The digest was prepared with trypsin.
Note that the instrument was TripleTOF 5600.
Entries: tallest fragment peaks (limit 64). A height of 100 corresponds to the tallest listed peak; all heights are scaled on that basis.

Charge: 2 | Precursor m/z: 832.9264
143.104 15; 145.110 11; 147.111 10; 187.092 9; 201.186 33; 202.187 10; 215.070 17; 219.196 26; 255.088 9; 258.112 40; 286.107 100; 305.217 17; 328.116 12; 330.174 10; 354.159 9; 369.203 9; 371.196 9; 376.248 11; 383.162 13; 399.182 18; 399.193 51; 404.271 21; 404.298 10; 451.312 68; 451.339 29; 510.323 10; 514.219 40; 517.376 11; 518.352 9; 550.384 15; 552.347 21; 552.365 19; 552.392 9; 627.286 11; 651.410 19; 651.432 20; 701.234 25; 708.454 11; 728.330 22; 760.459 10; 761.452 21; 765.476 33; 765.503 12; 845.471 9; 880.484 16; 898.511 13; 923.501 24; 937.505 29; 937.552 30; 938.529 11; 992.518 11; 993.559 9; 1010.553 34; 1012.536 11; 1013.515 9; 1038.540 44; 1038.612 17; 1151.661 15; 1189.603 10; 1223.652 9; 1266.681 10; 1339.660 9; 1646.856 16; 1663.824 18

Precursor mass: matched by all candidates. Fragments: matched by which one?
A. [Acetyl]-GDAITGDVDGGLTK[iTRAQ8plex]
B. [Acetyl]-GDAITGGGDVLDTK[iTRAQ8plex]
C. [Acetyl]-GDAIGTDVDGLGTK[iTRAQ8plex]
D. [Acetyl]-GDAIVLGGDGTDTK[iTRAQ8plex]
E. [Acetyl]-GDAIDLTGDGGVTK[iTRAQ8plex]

E - [Acetyl]-GDAIDLTGDGGVTK[iTRAQ8plex]. Matches among the b and y ions: 6 for A, 6 for B, 6 for C, 6 for D and 11 for E.

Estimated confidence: 99%
Ions assigned: b3 at 286.107 | y1 at 451.312 | b5 at 514.219 | a3 at 258.112 | y5 at 765.476 | y3 at 651.432 | y2 at 552.365 | b4 at 399.182 | b2 at 215.070 | y9 at 1151.661 | y4 at 708.454 | y10 at 1266.681